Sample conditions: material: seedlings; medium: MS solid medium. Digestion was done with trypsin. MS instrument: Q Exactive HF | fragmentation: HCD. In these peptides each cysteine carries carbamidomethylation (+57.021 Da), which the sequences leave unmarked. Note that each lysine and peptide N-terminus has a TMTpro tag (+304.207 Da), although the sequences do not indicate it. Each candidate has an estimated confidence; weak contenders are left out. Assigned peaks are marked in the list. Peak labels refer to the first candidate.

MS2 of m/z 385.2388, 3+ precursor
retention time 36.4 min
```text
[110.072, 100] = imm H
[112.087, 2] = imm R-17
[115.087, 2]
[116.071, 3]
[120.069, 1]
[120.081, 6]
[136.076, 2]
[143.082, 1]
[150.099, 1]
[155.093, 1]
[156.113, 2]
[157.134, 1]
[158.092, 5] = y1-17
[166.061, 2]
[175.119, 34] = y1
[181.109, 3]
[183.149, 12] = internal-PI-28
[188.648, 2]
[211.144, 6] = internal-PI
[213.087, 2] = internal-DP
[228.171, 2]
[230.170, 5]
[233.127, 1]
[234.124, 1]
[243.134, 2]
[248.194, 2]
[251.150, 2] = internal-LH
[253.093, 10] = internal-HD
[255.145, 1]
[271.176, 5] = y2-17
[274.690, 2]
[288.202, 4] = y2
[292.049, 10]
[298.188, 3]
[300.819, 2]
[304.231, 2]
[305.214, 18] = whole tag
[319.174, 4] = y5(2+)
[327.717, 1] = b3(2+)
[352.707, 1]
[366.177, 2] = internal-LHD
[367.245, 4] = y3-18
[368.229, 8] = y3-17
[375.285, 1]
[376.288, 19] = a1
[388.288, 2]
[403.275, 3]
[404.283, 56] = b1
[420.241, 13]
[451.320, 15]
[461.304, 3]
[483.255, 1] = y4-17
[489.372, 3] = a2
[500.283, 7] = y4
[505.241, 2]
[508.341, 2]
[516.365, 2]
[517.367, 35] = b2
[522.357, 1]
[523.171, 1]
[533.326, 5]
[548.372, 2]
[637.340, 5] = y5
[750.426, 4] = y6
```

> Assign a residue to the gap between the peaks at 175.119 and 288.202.
Peak-to-peak difference 113.083; matches leucine or isoleucine (L/I), residue mass 113.084.

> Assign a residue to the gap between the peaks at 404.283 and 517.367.
gap=113.084; residue=leucine or isoleucine (L/I); residue mass=113.084

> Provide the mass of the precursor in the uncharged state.
With 1.00728 as the proton mass, (m/z − 1.00728) × 3 = 1152.695 Da.

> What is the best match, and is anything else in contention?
{"VLHDPIR": "95%"}